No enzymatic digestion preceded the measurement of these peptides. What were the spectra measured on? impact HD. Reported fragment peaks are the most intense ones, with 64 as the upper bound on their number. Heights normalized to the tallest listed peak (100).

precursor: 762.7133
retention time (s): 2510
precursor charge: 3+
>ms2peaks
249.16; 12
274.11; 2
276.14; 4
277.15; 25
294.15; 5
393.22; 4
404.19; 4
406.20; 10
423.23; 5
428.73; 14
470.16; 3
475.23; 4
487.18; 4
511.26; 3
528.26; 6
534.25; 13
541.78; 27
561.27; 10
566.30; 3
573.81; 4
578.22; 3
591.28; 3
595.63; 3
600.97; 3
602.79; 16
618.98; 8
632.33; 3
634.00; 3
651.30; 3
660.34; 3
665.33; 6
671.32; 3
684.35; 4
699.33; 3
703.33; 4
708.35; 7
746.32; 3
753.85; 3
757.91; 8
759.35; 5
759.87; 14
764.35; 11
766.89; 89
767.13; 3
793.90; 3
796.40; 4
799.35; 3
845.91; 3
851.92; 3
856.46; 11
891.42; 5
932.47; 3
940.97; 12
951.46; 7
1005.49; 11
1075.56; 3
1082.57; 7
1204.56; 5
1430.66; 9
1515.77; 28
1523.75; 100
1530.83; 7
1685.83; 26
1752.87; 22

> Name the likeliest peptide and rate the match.
  YLEQGGDPSKEPEPVVHYEI | high, 99%

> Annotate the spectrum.
249.16 a2 | 277.15 b2 | 406.20 b3 | 423.23 int. PEPV | 428.73 y7++ | 534.25 b4 | 541.78 y9++ | 561.27 y4 | 591.28 b5 | 602.79 b11++ | 651.30 b12++ | 660.34 y5 | 708.35 y19+++ | 746.32 b7-NH3 | 764.35 b14++ | 856.46 y7 | 932.47 y17-NH3++ | 940.97 y17++ | 1005.49 y18++ | 1082.57 y9 | 1204.56 b11 | 1430.66 b13 | 1523.75 y13 | 1752.87 y16